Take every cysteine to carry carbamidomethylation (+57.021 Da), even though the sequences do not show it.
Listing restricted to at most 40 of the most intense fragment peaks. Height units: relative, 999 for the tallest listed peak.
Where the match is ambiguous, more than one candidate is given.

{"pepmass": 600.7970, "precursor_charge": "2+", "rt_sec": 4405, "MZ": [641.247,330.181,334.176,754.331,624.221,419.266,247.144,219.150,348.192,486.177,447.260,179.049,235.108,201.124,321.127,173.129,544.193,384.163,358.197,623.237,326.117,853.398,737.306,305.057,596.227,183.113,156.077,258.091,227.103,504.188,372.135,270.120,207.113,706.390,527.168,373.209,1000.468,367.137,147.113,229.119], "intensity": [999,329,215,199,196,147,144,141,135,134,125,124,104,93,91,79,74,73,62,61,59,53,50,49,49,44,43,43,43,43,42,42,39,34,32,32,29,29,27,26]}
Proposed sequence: ISFVIPCNNH
Confidence in the match: confident, 99%
Modified residues: only the fixed ones
Matched intensity: 86%
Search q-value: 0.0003
Organism: Mus musculus
Marked peaks:
156.077  y1
173.129  a2
183.113  b2-H2O
201.124  b2
207.113  SF-CO internal
219.150  FV-CO internal
235.108  SF internal
247.144  FV internal
258.091  PC internal
270.120  y2
321.127  y5^2
330.181  b3-H2O
334.176  SFV internal
348.192  b3
367.137  y3-NH3
372.135  PCN internal
384.163  y3
419.266  a4
447.260  b4
486.177  PCNN internal
527.168  y4-NH3
544.193  y4
624.221  y5-NH3
641.247  y5
737.306  y6-NH3
754.331  y6
853.398  y7
1000.468  y8

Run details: The sample originates from Mus musculus. Sample details: material: cerebrospinal fluid. Proteins were digested with trypsin. Mass spectrometer: Q Exactive HF. Fragmentation method: HCD.